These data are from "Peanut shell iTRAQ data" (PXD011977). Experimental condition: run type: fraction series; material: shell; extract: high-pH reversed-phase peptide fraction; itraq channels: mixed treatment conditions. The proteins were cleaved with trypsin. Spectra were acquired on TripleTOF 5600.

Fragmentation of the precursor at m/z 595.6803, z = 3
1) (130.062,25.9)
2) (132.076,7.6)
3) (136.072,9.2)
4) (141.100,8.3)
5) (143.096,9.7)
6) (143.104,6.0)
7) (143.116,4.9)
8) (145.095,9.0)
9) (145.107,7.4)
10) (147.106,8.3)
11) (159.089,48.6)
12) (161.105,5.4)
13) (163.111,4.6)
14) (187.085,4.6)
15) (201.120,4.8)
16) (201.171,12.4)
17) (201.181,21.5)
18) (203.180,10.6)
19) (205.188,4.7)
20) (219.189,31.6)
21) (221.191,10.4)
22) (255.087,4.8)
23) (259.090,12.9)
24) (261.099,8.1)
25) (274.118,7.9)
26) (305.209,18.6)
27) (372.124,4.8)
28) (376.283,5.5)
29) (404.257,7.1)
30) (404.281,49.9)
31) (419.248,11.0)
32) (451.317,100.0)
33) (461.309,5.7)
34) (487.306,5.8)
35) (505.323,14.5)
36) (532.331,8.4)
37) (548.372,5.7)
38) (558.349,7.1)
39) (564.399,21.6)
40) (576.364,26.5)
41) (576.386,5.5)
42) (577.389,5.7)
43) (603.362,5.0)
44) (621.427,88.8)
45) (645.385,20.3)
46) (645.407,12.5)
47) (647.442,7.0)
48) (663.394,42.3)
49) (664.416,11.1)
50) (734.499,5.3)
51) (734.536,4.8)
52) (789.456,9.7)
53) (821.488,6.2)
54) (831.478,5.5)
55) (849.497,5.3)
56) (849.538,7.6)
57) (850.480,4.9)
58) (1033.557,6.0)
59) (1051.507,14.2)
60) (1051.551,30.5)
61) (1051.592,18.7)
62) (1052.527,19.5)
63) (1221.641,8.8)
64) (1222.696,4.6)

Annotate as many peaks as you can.
y1+ at 451.317 | y2+ at 564.399 | y3+ at 621.427 | y4+ at 734.499 | y5+ at 849.538 | b1+ at 404.281 | b2+ at 505.323 | b3+ at 576.364 | b4+ at 663.394 | b7+ at 1051.551 | b9+ at 1221.641 | b3-H2O+ at 558.349 | b4-H2O+ at 645.385 | b5-H2O+ at 831.478 | a1+ at 376.283 | a3+ at 548.372 | internal-SW at 274.118 | imm W at 159.089 | intact tag at 305.209

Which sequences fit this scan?
[+304.2054]-VTASWSDLGLK[+304.2054], 99%